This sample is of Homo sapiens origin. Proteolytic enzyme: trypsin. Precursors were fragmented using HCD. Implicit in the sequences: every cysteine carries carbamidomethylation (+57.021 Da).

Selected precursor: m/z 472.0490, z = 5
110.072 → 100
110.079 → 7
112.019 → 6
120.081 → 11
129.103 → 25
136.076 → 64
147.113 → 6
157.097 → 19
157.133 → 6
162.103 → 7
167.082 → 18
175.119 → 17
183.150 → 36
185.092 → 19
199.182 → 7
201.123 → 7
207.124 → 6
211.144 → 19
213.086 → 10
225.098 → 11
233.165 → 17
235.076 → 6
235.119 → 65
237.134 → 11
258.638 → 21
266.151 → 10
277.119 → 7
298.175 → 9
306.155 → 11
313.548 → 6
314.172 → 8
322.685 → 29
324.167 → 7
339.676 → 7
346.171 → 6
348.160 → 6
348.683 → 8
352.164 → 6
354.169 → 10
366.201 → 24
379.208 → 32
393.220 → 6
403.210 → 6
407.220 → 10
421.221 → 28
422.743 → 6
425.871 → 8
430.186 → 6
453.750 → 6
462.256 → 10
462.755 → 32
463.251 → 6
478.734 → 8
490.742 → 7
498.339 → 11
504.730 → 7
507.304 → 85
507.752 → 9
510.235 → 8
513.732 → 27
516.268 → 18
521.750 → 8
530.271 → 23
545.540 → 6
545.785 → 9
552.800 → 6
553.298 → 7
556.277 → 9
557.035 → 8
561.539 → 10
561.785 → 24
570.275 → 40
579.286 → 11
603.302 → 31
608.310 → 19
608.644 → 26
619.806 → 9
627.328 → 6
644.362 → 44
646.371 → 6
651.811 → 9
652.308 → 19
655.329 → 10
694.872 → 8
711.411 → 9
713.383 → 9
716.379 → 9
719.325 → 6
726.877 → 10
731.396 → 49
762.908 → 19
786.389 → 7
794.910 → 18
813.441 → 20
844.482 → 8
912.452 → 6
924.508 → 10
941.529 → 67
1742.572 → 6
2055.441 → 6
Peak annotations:
ion	m/z
y1 +K	147.113
y4 +GFR	507.304
y5 +H	644.362
y5++	322.685
y6 +S	731.396
y6++	366.201
y7 +L	844.482
y7++	422.743
y8 +P	941.529
y9++ +Y	552.800
y13++	794.910
y13+++	530.271
y15+++ +PH	608.310
b2 +LP	211.144
b3 +S	298.175
b10++	570.275
y1-H2O	129.103
y5-NH3++	314.172
y6-H2O	713.383
y8-NH3	924.508
y8-NH3++	462.755
y13-CH4SO++	762.908
y13-NH3++	786.389
a2	183.150
internal PS-CO	157.097
internal PS-H2O	167.082
internal PS	185.092
internal LS	201.123
internal HP-CO	207.124
internal HS	225.098
internal SM[Oxidation]	235.076
internal HP	235.119
internal VH	237.134
internal SVH-H2O	306.155
internal SVH	324.167
internal SM[Oxidation]L	348.160
internal PSVH	421.221
internal PSVHPH	655.329
internal PHHSM[Oxidation]L	719.325
imm H	110.072
imm F	120.081
imm Y	136.076
y9++ isotope	553.298
y15+++ isotope	608.644
Interpretation: LPSVHPHHSM[Oxidation]LYPLSHGFRK (99%)
Calculated monoisotopic mass: 2355.2059 Da | Bond coverage: 12 of 19 | Protein match: UDP-N-acetylglucosamine--peptide N-acetylglucosaminyltransferase 110 kDa subunit (OGT, O15294) | Residues: 502-521 | Taxon: Homo sapiens